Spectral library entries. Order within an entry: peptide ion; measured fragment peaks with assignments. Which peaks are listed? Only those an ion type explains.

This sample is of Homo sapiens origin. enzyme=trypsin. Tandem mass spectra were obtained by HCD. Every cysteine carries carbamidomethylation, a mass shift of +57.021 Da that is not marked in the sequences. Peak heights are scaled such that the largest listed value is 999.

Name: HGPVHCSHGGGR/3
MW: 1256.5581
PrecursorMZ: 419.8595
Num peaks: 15
110.071 999 Imm-H
112.087 83 Imm-R-NH3
158.092 41 y1-NH3
167.092 64 a2
175.118 206 y1
195.087 228 b2
264.637 40 b5²⁺
346.181 176 y4
391.208 77 b4
434.185 174 y8²⁺
483.239 73 y5
560.763 48 y11²⁺
570.275 79 y6
730.309 146 y7
867.355 62 y8
Reliability: very high, 99%